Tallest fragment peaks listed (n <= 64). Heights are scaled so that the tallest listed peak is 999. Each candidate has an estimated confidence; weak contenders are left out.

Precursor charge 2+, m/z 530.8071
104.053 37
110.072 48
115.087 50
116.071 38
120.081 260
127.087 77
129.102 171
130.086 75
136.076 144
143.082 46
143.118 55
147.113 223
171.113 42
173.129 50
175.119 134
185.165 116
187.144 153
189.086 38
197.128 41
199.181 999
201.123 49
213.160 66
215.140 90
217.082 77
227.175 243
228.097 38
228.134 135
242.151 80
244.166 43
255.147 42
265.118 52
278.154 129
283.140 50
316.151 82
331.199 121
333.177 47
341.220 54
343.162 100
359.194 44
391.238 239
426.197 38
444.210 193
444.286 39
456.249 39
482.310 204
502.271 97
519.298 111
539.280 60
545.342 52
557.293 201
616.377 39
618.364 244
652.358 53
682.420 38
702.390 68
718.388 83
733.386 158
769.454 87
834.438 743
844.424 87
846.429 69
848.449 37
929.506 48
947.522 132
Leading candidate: LLTDVQLMK - 0.99
PTMs: none
Chemical formula: C47H85N11O14S
Precursor error: -0.2 ppm
Matched intensity: 63%
Backbone bonds with an ion: 8 of 8
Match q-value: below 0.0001
Source protein: Heat shock factor protein 1 (HSF1, Q00613)
Location: 140-148
Measured neutral mass: 1059.600 Da
Residues whose order the peaks leave open: none
Annotated peaks: 147.113: y1 | 278.154: y2 | 391.238: y3 | 519.298: y4 | 618.364: y5 | 733.386: y6 | 834.438: y7 | 947.522: y8 | 227.175: b2 | 129.102: y1-H2O | 130.086: y1-NH3 | 502.271: y4-NH3 | 929.506: y8-H2O | 199.181: a2 | 187.144: internal LT-CO | 189.086: internal TD-CO | 197.128: internal LT-H2O | 215.140: internal LT | 217.082: internal TD | 228.134: internal VQ | 242.151: internal QL | 316.151: internal TDV | 341.220: internal VQL | 343.162: internal DVQ | 444.210: internal TDVQ | 456.249: internal DVQL | 104.053: imm M

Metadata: The sample is from Homo sapiens. Conditions of this sample: strain: OSU-CLL; material: cells; treatment: alkyne-tagged analog 19; time: 2 h; extract: click-chemistry biotin azide streptavidin pull-down, tryptic digest. The protease here was trypsin. Which instrument and fragmentation? Orbitrap Fusion Lumos and HCD.